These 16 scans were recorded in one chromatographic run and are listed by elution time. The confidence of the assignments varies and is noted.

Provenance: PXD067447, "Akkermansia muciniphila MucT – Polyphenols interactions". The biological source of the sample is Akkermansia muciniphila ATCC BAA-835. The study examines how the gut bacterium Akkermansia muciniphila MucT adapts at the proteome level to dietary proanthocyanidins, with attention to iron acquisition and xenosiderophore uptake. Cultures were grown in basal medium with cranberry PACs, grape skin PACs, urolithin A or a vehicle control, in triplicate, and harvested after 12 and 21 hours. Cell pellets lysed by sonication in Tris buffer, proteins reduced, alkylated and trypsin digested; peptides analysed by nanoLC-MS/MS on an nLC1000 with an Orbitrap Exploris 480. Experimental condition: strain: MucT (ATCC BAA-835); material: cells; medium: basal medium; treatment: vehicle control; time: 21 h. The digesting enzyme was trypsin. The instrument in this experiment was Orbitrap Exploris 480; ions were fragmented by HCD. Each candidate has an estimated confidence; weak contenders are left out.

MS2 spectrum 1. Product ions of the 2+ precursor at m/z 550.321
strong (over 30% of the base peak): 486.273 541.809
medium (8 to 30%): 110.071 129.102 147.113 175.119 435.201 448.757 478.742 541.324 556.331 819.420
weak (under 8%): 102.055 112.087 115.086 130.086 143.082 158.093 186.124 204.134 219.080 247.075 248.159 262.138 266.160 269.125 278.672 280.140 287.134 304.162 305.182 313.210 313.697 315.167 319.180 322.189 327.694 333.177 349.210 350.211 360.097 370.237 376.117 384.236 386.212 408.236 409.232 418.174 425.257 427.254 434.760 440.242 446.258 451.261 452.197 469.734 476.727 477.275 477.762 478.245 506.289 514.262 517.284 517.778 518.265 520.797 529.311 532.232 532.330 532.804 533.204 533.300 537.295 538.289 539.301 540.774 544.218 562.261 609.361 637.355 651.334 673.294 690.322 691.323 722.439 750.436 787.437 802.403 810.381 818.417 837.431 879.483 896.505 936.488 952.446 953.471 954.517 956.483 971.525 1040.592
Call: RRNQVIEGK
Certainty: near certain
Other contenders: none found
Cleavages seen: 6 of 8
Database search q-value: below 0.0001
Ions assigned: 147.113 (y1), 204.134 (y2), 333.177 (y3), 446.258 (y4), 787.437 (y7), 313.210 (b2), 427.254 (b3), 327.694 (b5++), 384.236 (b6++), 896.505 (b7), 448.757 (b7++), 129.102 (y1-H2O), 130.086 (y1-NH3), 186.124 (y2-H2O), 315.167 (y3-H2O), 537.295 (b4-H2O), 538.289 (b4-NH3), 637.355 (b5-NH3), 319.180 (b5-NH3++), 750.436 (b6-NH3), 879.483 (b7-NH3), 440.242 (b7-NH3++), 541.809 (parent-NH3++), 102.055 (imm(E)), 112.087 (imm(R-NH3))
Apparently also in the isolation window: AAHKQNWDK (2+, m/z 549.28): 143.082 (b2), 262.138 (y2), 280.140 (b3), 408.236 (b4), 562.261 (y4), 690.322 (y5), 818.417 (y6)

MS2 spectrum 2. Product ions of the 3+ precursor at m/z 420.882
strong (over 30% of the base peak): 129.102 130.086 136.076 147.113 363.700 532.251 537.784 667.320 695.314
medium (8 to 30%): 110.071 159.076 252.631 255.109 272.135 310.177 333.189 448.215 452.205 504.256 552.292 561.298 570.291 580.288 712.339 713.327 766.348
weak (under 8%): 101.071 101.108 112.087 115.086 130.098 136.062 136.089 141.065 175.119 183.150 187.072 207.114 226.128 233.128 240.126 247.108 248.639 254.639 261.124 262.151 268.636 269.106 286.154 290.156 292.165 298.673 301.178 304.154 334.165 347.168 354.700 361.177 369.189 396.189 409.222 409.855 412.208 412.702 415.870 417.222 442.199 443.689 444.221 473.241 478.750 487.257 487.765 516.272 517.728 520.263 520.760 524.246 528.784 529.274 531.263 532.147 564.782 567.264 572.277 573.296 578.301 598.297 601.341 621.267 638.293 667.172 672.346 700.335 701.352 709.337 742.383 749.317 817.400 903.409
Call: DATRQQLDSAR
Certainty: very likely
Other contenders: none found
Cleavages seen: 9 of 10
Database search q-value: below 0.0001
Ions assigned: 175.119 (y1), 333.189 (y3), 448.215 (y4), 561.298 (y5), 817.400 (y7), 487.257 (y8++), 537.784 (y9++), 573.296 (y10++), 187.072 (b2), 444.221 (b4), 572.277 (b5), 700.335 (b6), 478.750 (y8-NH3++), 528.784 (y9-H2O++), 529.274 (y9-NH3++), 564.782 (y10-NH3++), 159.076 (a2), 101.071 (imm(Q)), 112.087 (imm(R-NH3))

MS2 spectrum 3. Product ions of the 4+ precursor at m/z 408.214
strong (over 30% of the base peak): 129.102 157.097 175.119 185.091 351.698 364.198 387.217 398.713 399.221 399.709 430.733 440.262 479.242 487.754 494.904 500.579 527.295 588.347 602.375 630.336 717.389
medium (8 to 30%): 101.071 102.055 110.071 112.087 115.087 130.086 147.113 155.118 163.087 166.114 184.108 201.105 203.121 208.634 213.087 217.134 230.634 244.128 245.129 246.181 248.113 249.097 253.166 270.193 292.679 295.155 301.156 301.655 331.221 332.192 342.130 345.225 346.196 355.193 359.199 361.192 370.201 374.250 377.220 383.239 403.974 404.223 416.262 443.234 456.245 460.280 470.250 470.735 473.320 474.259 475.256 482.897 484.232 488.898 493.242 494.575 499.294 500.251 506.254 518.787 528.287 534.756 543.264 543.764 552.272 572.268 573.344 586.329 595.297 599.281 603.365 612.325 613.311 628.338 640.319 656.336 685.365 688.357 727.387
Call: IREQENSALEERR
Certainty: near certain
Other contenders: none found
Cleavages seen: 11 of 12
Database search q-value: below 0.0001
Ions assigned: 175.119 (y1), 331.221 (y2), 166.114 (y2++), 230.634 (y3++), 295.155 (y4++), 351.698 (y5++), 387.217 (y6++), 430.733 (y7++), 487.754 (y8++), 552.272 (y9++), 506.254 (y12+++), 270.193 (b2), 527.295 (b4), 656.336 (b5), 443.234 (y3-NH3), 685.365 (y5-NH3), 479.242 (y8-NH3++), 543.264 (y9-H2O++), 543.764 (y9-NH3++), 253.166 (b2-NH3), 628.338 (a5), 101.071 (imm(Q)), 102.055 (imm(E)), 112.087 (imm(R-NH3))

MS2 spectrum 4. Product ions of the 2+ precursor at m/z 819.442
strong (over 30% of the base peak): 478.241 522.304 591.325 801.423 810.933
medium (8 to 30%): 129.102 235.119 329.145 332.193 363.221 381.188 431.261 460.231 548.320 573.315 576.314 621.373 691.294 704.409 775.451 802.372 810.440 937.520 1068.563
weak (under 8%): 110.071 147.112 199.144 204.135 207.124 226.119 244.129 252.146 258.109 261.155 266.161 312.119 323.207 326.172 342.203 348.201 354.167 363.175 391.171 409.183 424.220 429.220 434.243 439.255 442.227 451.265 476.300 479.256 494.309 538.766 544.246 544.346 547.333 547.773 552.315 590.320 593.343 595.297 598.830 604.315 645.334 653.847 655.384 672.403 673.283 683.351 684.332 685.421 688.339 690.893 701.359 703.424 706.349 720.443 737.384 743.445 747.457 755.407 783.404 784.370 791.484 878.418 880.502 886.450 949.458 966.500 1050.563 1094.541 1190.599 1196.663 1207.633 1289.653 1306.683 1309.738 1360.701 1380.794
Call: FLGLLALNSGNHPER
Certainty: toss-up
Other contenders: none found
Ions assigned: 1094.541 (y10), 547.773 (y10++), 1207.633 (y11), 604.315 (y11++), 261.155 (b2), 431.261 (b4), 544.346 (b5), 538.766 (y10-H2O++), 1190.599 (y11-NH3), 595.297 (y11-H2O++), 1360.701 (y13-NH3), 737.384 (y14-NH3++), 810.440 (parent-H2O++), 810.933 (parent-NH3++), 110.071 (imm(H))

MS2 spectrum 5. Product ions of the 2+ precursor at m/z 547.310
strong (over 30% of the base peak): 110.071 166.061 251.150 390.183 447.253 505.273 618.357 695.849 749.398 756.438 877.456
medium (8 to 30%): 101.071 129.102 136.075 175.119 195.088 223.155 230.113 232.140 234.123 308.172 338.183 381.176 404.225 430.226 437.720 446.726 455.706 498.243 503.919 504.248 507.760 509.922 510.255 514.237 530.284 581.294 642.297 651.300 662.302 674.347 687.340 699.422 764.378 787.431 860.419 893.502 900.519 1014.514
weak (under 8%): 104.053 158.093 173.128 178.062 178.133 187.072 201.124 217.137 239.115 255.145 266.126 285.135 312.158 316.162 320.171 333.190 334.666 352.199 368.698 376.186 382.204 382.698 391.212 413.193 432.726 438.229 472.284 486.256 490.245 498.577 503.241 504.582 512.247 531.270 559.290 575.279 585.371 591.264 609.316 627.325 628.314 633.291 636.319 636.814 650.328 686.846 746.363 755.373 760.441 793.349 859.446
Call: SLHGNISLPR
Certainty: near certain
Other contenders: none found
Cleavages seen: 6 of 9
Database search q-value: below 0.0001
Ions assigned: 175.119 (y1), 472.284 (y4), 585.371 (y5), 699.422 (y6), 756.438 (y7), 893.502 (y8), 447.253 (y8++), 201.124 (b2), 338.183 (b3), 158.093 (y1-NH3), 255.145 (y2-NH3), 320.171 (b3-H2O), 173.128 (a2), 110.071 (imm(H))
Apparently also in the isolation window: IHTQFHQMLTATGR (3+, m/z 547.62): 232.140 (y2), 251.150 (b2), 333.190 (y3), 352.199 (b3), 404.225 (y4), 505.273 (y5), 618.357 (y6), 627.325 (b5), 749.398 (y7), 877.456 (y8), 1014.514 (y9)

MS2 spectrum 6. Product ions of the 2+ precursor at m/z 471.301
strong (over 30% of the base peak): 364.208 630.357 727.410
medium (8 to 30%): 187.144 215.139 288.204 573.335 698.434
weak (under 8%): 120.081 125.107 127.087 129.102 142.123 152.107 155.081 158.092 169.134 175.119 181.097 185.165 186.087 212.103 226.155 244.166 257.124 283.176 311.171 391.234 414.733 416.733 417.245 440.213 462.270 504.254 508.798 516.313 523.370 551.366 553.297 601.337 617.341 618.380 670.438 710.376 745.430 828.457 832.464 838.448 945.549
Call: RVPVVFPK
Certainty: very likely
Other contenders: none found
Cleavages seen: 2 of 7
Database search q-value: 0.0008
Ions assigned: 244.166 (y2), 391.234 (y3), 551.366 (b5), 698.434 (b6), 129.102 (y1-H2O), 226.155 (y2-H2O), 523.370 (a5), 670.438 (a6), 120.081 (imm(F))
Apparently also in the isolation window: LTPGGVELR (2+, m/z 471.28): 175.119 (y1), 215.139 (b2), 288.204 (y2), 417.245 (y3), 516.313 (y4), 573.335 (y5), 630.357 (y6), 727.410 (y7), 828.457 (y8)

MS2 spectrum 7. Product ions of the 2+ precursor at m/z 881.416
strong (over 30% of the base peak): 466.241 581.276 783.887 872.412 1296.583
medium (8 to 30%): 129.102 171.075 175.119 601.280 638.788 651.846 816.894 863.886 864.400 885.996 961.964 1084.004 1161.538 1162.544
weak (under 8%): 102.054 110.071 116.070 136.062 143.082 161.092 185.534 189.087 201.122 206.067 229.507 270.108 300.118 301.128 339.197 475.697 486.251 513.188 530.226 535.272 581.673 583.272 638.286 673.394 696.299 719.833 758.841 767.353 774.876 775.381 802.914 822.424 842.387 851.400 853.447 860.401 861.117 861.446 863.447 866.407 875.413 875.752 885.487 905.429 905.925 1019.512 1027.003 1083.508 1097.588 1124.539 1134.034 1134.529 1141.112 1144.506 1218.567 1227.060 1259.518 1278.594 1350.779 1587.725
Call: EVKEDGYFRGDSGFR
Certainty: near certain
Other contenders: none found
Cleavages seen: 8 of 14
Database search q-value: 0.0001
Ions assigned: 175.119 (y1), 466.241 (y4), 581.276 (y5), 638.286 (y6), 1161.538 (y10), 638.788 (y11++), 767.353 (y13++), 816.894 (y14++), 486.251 (b4), 601.280 (b5), 1124.539 (b9), 1296.583 (b11), 1587.725 (b14), 1144.506 (y10-NH3), 758.841 (y13-NH3++), 339.197 (b3-H2O), 583.272 (b5-H2O), 1278.594 (b11-H2O), 102.054 (a1), 201.122 (a2), 872.412 (parent-H2O++), 1162.544 (y10 iso1)

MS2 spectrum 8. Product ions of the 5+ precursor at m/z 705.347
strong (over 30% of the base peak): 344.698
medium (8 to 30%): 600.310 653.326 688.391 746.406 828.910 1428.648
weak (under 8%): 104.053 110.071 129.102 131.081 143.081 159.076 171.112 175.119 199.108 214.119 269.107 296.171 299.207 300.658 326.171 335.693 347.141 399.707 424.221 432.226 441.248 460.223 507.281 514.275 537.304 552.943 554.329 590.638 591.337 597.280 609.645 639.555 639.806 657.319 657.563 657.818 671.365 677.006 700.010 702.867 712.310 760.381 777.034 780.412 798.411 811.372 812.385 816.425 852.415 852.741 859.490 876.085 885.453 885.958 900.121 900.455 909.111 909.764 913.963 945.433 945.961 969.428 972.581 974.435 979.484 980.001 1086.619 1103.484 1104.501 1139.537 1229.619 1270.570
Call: HMAGMGDKVTVWNRTPREDFPEAVPTPADAAR
Certainty: very likely
Other contenders: none found
Cleavages seen: 9 of 31
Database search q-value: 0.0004
Ions assigned: 175.119 (y1), 432.226 (y4), 600.310 (y6), 300.658 (y6++), 798.411 (y8), 399.707 (y8++), 269.107 (b2), 657.319 (b12++), 777.034 (b20+++), 852.415 (b22+++), 876.085 (b23+++), 909.111 (b24+++), 780.412 (y8-H2O), 104.053 (imm(M)), 110.071 (imm(H)), 657.818 (b12++ iso1)

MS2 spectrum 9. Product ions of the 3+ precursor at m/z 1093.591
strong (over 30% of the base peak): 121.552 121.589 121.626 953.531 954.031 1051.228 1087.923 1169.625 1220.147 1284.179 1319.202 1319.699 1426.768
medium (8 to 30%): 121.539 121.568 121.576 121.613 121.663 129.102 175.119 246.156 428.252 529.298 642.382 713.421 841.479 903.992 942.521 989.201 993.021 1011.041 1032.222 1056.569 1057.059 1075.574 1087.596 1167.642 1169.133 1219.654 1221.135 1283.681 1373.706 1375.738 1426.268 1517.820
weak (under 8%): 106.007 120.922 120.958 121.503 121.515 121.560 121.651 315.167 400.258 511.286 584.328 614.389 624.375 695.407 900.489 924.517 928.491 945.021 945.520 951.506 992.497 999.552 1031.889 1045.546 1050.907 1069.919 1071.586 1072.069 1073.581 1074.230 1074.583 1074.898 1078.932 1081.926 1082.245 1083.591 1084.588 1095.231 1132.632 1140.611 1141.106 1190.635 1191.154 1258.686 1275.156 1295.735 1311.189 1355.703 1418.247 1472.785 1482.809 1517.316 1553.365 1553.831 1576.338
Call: KGELTLAQTGMKDVPREEKPAVGQLLNEAR
Certainty: near certain
Other contenders: none found
Cleavages seen: 19 of 29
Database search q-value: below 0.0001
Ions assigned: 175.119 (y1), 246.156 (y2), 900.489 (y8), 1167.642 (y11), 584.328 (y11++), 1295.735 (y12), 1553.831 (y14), 903.992 (y16++), 953.531 (y17++), 1011.041 (y18++), 1169.133 (y21++), 1219.654 (y22++), 1283.681 (y23++), 1319.202 (y24++), 1375.738 (y25++), 1426.268 (y26++), 1482.809 (y27++), 1031.889 (y28+++), 315.167 (b3), 428.252 (b4), 529.298 (b5), 642.382 (b6), 713.421 (b7), 841.479 (b8), 942.521 (b9), 999.552 (b10), 1258.686 (b12), 1373.706 (b13), 1472.785 (b14), 992.497 (b18++), 1056.569 (b19++), 1140.611 (b21++), 1517.316 (b28++), 945.021 (y17-NH3++), 1275.156 (y23-NH3++), 511.286 (b5-H2O), 624.375 (b6-H2O), 695.407 (b7-H2O), 924.517 (b9-H2O), 1355.703 (b13-H2O), 400.258 (a4), 614.389 (a6), 1087.596 (parent-H2O+++), 1087.923 (parent-NH3+++), 945.520 (y17-NH3++ iso1), 954.031 (y17++ iso1), 1141.106 (b21++ iso1), 1169.625 (y21++ iso1), 1220.147 (y22++ iso1), 1284.179 (y23++ iso1), 1319.699 (y24++ iso1), 1426.768 (y26++ iso1)

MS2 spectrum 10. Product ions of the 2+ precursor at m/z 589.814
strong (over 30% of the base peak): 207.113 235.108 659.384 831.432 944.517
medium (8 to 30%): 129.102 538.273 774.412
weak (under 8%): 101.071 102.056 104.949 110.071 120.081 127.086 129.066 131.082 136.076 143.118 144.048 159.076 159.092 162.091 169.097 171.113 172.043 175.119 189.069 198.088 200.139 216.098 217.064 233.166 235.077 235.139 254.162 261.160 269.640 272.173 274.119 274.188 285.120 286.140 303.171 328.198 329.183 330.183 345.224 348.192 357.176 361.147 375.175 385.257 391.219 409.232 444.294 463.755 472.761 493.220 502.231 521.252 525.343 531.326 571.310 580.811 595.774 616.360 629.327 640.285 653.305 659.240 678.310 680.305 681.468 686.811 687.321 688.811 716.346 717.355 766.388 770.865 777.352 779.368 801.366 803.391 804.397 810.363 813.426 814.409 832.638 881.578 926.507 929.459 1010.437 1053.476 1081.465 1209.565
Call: SFLGDAGSVAVR
Certainty: near certain
Other contenders: none found
Cleavages seen: 9 of 11
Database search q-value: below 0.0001
Ions assigned: 175.119 (y1), 274.188 (y2), 345.224 (y3), 444.294 (y4), 531.326 (y5), 659.384 (y7), 774.412 (y8), 831.432 (y9), 944.517 (y10), 472.761 (y10++), 235.108 (b2), 348.192 (b3), 328.198 (y3-NH3), 813.426 (y9-H2O), 814.409 (y9-NH3), 926.507 (y10-H2O), 463.755 (y10-H2O++), 330.183 (b3-H2O), 502.231 (b5-H2O), 207.113 (a2), 580.811 (parent-H2O++), 101.071 (internal AG-CO), 129.066 (internal AG), 143.118 (internal LG-CO), 171.113 (internal LG), 198.088 (internal AGS-H2O), 216.098 (internal AGS), 233.166 (internal FL-CO), 261.160 (internal FL), 286.140 (internal LGD), 357.176 (internal LGDA), 120.081 (imm(F))

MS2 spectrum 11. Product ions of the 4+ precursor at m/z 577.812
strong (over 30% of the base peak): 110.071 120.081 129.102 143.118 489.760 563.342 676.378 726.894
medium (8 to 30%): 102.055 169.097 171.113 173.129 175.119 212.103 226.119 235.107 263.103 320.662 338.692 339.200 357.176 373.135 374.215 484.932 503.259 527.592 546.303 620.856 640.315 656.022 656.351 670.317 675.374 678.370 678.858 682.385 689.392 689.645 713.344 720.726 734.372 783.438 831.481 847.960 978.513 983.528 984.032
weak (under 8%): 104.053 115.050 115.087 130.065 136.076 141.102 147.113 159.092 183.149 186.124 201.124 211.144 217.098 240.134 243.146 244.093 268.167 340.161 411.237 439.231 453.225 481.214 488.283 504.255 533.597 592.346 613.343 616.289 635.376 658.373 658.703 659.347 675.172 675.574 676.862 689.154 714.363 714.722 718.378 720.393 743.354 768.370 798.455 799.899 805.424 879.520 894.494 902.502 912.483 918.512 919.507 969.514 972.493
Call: AVSLNEEIPDDPEVKEIVRR
Certainty: near certain
Other contenders: none found
Cleavages seen: 9 of 19
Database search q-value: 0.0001
Ions assigned: 175.119 (y1), 563.342 (y9++), 620.856 (y10++), 678.370 (y11++), 726.894 (y12++), 484.932 (y12+++), 783.438 (y13++), 847.960 (y14++), 912.483 (y15++), 171.113 (b2), 743.354 (b7), 718.378 (y12-NH3++), 240.134 (b3-H2O), 143.118 (a2), 357.176 (internal LNE), 373.135 (internal NEE), 102.055 (imm(E))

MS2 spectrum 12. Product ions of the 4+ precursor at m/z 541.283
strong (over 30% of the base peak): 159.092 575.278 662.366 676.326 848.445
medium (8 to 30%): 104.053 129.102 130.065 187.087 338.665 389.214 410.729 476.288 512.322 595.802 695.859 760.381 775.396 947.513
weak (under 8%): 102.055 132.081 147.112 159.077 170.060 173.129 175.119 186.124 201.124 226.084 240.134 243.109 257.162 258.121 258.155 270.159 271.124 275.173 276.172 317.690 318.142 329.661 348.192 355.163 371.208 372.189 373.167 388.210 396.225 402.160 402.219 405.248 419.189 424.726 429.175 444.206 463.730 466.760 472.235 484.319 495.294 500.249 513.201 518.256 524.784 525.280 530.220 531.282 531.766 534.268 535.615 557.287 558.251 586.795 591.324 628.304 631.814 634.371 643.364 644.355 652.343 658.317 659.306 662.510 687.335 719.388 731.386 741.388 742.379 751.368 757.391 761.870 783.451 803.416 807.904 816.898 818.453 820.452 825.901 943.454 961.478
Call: GKLNVMESLEERMENVRK
Certainty: near certain
Other contenders: none found
Cleavages seen: 9 of 17
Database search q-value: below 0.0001
Ions assigned: 147.112 (y1), 466.760 (y7++), 531.282 (y8++), 595.802 (y9++), 652.343 (y10++), 695.859 (y11++), 760.381 (y12++), 825.901 (y13++), 186.124 (b2), 512.322 (b5), 643.364 (b6), 129.102 (y1-H2O), 586.795 (y9-H2O++), 816.898 (y13-H2O++), 396.225 (b4-NH3), 495.294 (b5-NH3), 102.055 (imm(E)), 104.053 (imm(M))
Apparently also in the isolation window: KYIAWWVTGENQK (3+, m/z 541.62): 275.173 (y2), 389.214 (y3), 405.248 (b3), 476.288 (b4), 518.256 (y4), 575.278 (y5), 662.366 (b5), 676.326 (y6), 775.396 (y7), 848.445 (b6), 947.513 (b7), 961.478 (y8)

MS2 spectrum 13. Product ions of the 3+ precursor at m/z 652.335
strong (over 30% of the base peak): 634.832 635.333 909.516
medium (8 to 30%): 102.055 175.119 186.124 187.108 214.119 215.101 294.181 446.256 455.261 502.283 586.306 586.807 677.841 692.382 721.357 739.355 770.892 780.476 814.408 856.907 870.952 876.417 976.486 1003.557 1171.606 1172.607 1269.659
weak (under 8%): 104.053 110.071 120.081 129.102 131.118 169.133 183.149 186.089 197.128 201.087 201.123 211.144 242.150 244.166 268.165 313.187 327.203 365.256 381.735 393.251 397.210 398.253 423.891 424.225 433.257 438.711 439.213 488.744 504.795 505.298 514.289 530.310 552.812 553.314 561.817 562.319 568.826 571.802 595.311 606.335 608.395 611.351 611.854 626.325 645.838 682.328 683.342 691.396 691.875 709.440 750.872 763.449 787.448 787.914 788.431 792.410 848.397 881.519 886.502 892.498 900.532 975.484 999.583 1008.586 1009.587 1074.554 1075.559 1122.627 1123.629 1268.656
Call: DVISVSPDDTFLTAYRR
Certainty: very likely
Other contenders: none found
Cleavages seen: 7 of 16
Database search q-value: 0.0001
Ions assigned: 175.119 (y1), 571.802 (y9++), 677.841 (y11++), 721.357 (y12++), 770.892 (y13++), 814.408 (y14++), 870.952 (y15++), 215.101 (b2), 514.289 (b5), 397.210 (b4-H2O), 187.108 (a2), 120.081 (imm(F))
Apparently also in the isolation window: QLRPLTAEVNVLPPVVHGSAMFAR (4+, m/z 651.36): 242.150 (b2), 398.253 (b3), 709.440 (b6), 739.355 (y7), 780.476 (b7), 876.417 (y8), 909.516 (b8), 975.484 (y9), 1008.586 (b9), 1074.554 (y10), 1122.627 (b10), 1171.606 (y11), 1268.656 (y12)

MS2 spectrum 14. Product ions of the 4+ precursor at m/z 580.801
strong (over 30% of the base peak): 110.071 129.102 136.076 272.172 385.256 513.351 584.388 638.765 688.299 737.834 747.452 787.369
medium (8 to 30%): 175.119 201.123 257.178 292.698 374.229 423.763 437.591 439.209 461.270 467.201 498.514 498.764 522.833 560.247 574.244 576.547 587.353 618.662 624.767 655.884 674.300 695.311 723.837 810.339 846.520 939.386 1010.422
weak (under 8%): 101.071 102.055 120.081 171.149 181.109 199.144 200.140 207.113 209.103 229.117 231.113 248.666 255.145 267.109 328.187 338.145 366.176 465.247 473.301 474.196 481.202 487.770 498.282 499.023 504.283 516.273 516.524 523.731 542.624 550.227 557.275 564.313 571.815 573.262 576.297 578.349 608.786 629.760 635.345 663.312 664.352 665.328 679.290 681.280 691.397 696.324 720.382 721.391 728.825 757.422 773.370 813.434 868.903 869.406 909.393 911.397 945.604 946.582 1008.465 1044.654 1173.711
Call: [-17.0265]-QFAHDLDEAHEVVVYAKLPR
Certainty: near certain
Other contenders: none found
Cleavages seen: 17 of 19
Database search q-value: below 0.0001
Ions assigned: 175.119 (y1), 272.172 (y2), 385.256 (y3), 513.351 (y4), 257.178 (y4++), 584.388 (y5), 292.698 (y5++), 747.452 (y6), 374.229 (y6++), 846.520 (y7), 423.763 (y7++), 473.301 (y8++), 1044.654 (y9), 522.833 (y9++), 587.353 (y10++), 655.884 (y11++), 437.591 (y11+++), 691.397 (y12++), 461.270 (y12+++), 504.283 (y13+++), 813.434 (y14++), 542.624 (y14+++), 618.662 (y16+++), 664.352 (y17+++), 498.514 (y17++++), 516.273 (y18++++), 467.201 (b4), 695.311 (b6), 810.339 (b7), 939.386 (b8), 1010.422 (b9), 574.244 (b10++), 638.765 (b11++), 688.299 (b12++), 737.834 (b13++), 787.369 (b14++), 868.903 (b15++), 255.145 (y2-NH3), 248.666 (y4-NH3++), 578.349 (y10-H2O++), 629.760 (b11-H2O++), 679.290 (b12-H2O++), 728.825 (b13-H2O++), 231.113 (a2), 439.209 (a4), 576.297 (parent-H2O++++), 576.547 (parent-NH3++++), 171.149 (internal VV-CO), 181.109 (internal AH-CO), 199.144 (internal VV), 200.140 (internal AK), 201.123 (internal DL-CO), 209.103 (internal AH), 229.117 (internal DL), 267.109 (internal HE), 328.187 (internal EVV), 338.145 (internal EAH), 366.176 (internal HDL), 465.247 (internal HEVV), 481.202 (internal HDLD), 101.071 (imm(Q)), 102.055 (imm(E)), 110.071 (imm(H)), 120.081 (imm(F)), 136.076 (imm(Y)), 498.764 (y17++++ iso1), 516.524 (y18++++ iso1), 869.406 (b15++ iso1)

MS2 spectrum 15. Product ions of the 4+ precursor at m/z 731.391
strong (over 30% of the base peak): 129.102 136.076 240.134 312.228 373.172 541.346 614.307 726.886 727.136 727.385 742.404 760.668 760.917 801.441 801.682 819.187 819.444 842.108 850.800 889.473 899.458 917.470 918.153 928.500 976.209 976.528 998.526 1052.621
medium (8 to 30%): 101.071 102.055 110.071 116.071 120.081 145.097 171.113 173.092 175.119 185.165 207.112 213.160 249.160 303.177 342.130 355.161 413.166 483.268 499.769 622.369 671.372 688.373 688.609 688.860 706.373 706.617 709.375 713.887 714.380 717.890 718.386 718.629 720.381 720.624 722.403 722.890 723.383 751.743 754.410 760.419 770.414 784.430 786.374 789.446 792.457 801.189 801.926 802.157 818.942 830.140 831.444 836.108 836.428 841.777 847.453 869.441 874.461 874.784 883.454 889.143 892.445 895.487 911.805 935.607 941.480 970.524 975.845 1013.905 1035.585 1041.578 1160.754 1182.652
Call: EKDPSLSGEDVREGLVAVISVKMPNPR
Certainty: very likely
Other contenders: none found
Cleavages seen: 11 of 26
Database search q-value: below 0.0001
Ions assigned: 175.119 (y1), 483.268 (y4), 614.307 (y5), 742.404 (y6), 928.500 (y8), 1041.578 (y9), 622.369 (y17+++), 751.743 (y21+++), 789.446 (y22+++), 850.800 (y24+++), 889.143 (y25+++), 373.172 (b3), 941.480 (b18++), 770.414 (b22+++), 240.134 (b2-H2O), 355.161 (b3-H2O), 102.055 (a1), 726.886 (parent-H2O++++), 727.136 (parent-NH3++++), 727.385 (parent-NH3++++ iso1), 889.473 (y25+++ iso1)

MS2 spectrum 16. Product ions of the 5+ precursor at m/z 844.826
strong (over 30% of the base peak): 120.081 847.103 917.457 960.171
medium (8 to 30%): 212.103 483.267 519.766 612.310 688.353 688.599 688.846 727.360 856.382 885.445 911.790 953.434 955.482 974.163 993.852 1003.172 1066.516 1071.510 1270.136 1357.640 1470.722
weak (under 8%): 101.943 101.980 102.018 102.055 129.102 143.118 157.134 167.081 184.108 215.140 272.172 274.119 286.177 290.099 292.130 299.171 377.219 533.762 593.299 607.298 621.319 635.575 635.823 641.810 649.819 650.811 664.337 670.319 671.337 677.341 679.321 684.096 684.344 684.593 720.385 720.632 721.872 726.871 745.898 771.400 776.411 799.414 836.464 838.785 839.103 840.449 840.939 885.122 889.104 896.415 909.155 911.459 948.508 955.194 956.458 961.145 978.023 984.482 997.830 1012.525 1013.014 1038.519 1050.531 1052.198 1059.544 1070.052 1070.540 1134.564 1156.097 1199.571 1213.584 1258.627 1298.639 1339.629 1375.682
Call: SSDIIHDGAGLFSGLPNPMTVGRYHSLVVQSKEDEPNPR
Certainty: near certain
Other contenders: none found
Cleavages seen: 20 of 38
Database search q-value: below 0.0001
Ions assigned: 272.172 (y2), 483.267 (y4), 612.310 (y5), 856.382 (y7), 984.482 (y8), 1071.510 (y9), 1199.571 (y10), 1298.639 (y11), 649.819 (y11++), 799.414 (y14++), 1156.097 (y20++), 1270.136 (y22++), 847.103 (y22+++), 885.122 (y23+++), 1375.682 (y24++), 917.457 (y24+++), 974.163 (y26+++), 1003.172 (y27+++), 1052.198 (y28+++), 290.099 (b3), 896.415 (b9), 953.434 (b10), 1066.516 (b11), 533.762 (b11++), 1213.584 (b12), 607.298 (b12++), 650.811 (b13++), 1357.640 (b14), 679.321 (b14++), 1470.722 (b15), 1050.531 (b30+++), 641.810 (b13-H2O++), 1339.629 (b14-H2O), 670.319 (b14-H2O++), 726.871 (b15-H2O++), 1038.519 (a11), 184.108 (internal PN-CO), 212.103 (internal PN), 274.119 (internal FSG-H2O), 292.130 (internal FSG), 299.171 (internal GAGL), 102.055 (imm(E)), 120.081 (imm(F))